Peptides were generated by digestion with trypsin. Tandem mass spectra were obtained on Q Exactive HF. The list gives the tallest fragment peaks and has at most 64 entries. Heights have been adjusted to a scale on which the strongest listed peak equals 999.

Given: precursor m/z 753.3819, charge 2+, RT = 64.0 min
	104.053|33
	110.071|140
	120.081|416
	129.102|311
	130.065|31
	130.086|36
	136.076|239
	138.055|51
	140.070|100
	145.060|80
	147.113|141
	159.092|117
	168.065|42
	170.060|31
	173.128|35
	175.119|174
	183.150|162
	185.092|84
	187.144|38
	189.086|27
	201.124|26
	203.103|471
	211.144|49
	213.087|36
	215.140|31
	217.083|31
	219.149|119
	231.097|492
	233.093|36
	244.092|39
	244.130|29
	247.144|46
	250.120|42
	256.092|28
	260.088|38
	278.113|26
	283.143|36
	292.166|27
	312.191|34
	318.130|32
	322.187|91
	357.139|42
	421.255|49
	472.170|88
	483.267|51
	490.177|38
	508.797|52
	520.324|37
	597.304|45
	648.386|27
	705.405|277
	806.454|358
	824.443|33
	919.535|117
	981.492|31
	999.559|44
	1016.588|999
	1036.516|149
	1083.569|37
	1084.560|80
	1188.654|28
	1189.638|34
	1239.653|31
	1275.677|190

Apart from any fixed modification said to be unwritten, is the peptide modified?
No modifications to list.

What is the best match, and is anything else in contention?
TESGDPLTGQVVFR
Match confidence: 0.99
Runners-up: n/a

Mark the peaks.
immonium F at 120.081 | int. SG at 145.060 | y1 at 175.119 | int. PL-CO at 183.150 | int. LT-CO at 187.144 | int. ES-CO at 189.086 | a2 at 203.103 | int. PL at 211.144 | b2-H2O at 213.087 | int. LT at 215.140 | int. ES at 217.083 | int. VF-CO at 219.149 | b2 at 231.097 | int. VF at 247.144 | int. SGD at 260.088 | int. PLT at 312.191 | b3 at 318.130 | y2 at 322.187 | b4-H2O at 357.139 | y3 at 421.255 | b5-H2O at 472.170 | b5 at 490.177 | y9^2+ at 508.797 | y4 at 520.324 | y5 at 648.386 | y6 at 705.405 | y7 at 806.454 | y8 at 919.535 | y9-NH3 at 999.559 | y9 at 1016.588 | y12 at 1275.677

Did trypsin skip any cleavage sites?
No site was missed.